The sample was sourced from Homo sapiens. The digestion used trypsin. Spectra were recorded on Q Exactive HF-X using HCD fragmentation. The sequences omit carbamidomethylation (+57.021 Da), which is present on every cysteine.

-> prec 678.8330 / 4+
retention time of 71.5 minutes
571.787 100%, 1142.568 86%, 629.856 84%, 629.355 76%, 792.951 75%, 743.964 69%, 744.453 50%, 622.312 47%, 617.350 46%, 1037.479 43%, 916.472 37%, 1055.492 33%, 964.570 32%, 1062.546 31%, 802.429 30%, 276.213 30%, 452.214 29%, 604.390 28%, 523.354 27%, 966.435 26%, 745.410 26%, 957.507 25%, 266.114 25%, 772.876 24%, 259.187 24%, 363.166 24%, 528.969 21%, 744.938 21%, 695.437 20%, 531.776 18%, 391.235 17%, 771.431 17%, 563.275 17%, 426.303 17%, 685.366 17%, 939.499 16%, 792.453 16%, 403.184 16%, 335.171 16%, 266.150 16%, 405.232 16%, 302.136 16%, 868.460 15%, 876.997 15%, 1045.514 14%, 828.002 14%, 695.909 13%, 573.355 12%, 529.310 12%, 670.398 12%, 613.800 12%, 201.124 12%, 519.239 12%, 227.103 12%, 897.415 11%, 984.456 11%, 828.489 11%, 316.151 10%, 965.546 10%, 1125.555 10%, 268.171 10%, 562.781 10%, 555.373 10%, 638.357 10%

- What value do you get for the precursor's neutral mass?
  A neutral mass of 2711.303 Da follows from (m/z − 1.00728) × 4.

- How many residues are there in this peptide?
  It contains 25 residues.

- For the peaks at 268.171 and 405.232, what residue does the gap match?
  It works out to 137.061, which fits histidine (H) (residue mass 137.059).

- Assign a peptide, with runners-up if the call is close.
  LR(+6.02)PS(+79.97)IDESAISDVTPENGPSGVHSR(+6.02)
ID confidence: very strong

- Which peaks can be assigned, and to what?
  201.124: int IS | 227.103: int PE | 259.187: b(2)-NH3 | 268.171: y(2) | 276.213: b(2) | 302.136: int SDV | 316.151: int ISD | 403.184: int SDVT | 405.232: y(3) | 519.239: b(9)-H2O++ | 555.373: b(5)-H3PO4 | 562.781: y(11)-H2O++ | 563.275: y(11)-NH3++ | 571.787: y(11)++ | 613.800: y(12)-NH3++ | 622.312: y(12)++ | 670.398: b(6)-H3PO4 | 745.410: y(7) | 772.876: y(15)++ | 802.429: y(8) | 897.415: b(7) | 916.472: y(9) | 957.507: b(9)-H3PO4 | 966.435: b(8)-H2O | 984.456: b(8) | 1037.479: b(9)-H2O | 1045.514: y(10) | 1055.492: b(9) | 1142.568: y(11)

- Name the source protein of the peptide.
  Zinc finger and BTB domain-containing protein 5 (ZBTB5, O15062), residues 205 to 229.

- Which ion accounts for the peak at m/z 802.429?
  Ion y(8) is the peak at m/z 802.429: the last 8 residues (GPSGVHSR), charge 1+.